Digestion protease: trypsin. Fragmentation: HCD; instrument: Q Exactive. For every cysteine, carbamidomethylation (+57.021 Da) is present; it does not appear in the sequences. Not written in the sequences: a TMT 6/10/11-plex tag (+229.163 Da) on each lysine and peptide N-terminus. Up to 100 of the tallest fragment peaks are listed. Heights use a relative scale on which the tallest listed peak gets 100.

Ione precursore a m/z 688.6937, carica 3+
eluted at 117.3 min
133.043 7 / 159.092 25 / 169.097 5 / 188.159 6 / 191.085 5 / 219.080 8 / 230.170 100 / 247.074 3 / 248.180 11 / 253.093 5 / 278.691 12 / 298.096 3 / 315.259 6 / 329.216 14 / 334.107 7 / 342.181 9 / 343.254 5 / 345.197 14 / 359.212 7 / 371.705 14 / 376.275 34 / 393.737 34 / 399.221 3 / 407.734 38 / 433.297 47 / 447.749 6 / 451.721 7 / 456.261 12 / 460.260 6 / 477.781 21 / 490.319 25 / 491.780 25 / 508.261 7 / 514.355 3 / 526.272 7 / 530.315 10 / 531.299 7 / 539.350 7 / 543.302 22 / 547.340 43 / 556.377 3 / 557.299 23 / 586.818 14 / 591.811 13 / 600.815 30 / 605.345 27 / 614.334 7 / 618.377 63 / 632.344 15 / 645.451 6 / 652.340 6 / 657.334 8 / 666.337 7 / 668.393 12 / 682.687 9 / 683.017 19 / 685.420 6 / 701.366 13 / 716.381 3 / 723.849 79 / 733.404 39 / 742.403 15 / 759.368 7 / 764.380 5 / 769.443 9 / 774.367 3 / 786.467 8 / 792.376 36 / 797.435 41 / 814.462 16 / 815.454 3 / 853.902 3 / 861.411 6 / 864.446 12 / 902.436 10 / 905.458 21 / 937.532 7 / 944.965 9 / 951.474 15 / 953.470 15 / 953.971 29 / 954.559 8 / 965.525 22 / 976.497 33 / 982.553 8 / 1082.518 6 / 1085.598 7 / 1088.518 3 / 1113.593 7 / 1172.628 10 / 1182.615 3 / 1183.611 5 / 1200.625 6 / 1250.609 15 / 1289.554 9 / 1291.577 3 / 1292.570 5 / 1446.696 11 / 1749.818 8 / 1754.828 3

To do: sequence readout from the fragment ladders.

Since the precursor at m/z 688.6937 has charge 3+, its neutral mass is 2063.059 Da.

y series, read from the C-terminus, starting from water plus a proton (19.018):
y1 376.275: +357.257 = K(+229.16)
y2 433.297: +57.022 = G
y3 547.340: +114.043 = N
y4 618.377: +71.037 = A
y5 733.404: +115.027 = D
y6 864.446: +131.042 = M
y7 951.474: +87.028 = S
y8 1082.518: +131.044 = M
y10 1250.609: +168.091 = a gap (could be A + P, in either order)
Subtract the last y ion from the whole peptide (MH+): 813.46 = a gap that this step does not resolve

b series from the N-terminal end, starting value H+ (1.007):
b1 343.254: +342.247 = L/I with the terminal +229.16
b3 556.377: +213.123 = a gap (could be G + R, or N + V, in either order)
b4 685.420: +129.043 = E
b5 814.462: +129.042 = E
b7 982.553: +168.091 = a gap (could be A + P, in either order)
b8 1113.593: +131.040 = M
b9 1200.625: +87.032 = S
b11 1446.696: +246.071 = a gap (could be D + M, in either order)

Sequence with mass gaps: L<gap 213.123>EE<gap 168.091>MSMDANGK. L = Leu or Ile.

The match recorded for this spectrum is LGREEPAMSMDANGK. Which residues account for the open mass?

- GR: calculated 213.123, observed 213.123
- PA: calculated 168.090, observed 168.091
The peptide's calculated mass is 2063.055 Da.

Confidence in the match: 0.99
Peak identities: y1 376.275, y2 433.297, y3 547.340, y4 618.377, y5 733.404, y6 864.446, y7 951.474, y8 1082.518, y10 1250.609, y14 2+ 861.411, b1 343.254, b3 556.377, b3 2+ 278.691, b4 685.420, b5 814.462, b5 2+ 407.734, b6 2+ 456.261, b7 982.553, b7 2+ 491.780, b8 1113.593, b8 2+ 557.299, b9 1200.625, b9 2+ 600.815, b10 2+ 666.337, b11 1446.696, b11 2+ 723.849, b12 2+ 759.368, y3-NH3 530.315, y5-NH3 716.381, b3-NH3 539.350, b4-NH3 668.393, b5-NH3 797.435, b5-NH3 2+ 399.221, b6-NH3 2+ 447.749, b7-NH3 965.525, b9-H2O 1182.615, b9-H2O 2+ 591.811, b10-H2O 2+ 657.334, a1 315.259, a5 786.467, a7 954.559, a8 1085.598, a9 1172.628, prec-H2O 3+ 682.687, prec-NH3 3+ 683.017, internal PA 169.097, internal MS-CO 191.085, internal MS 219.080, internal MD 247.074, internal SMD 334.107, cleaved tag 230.170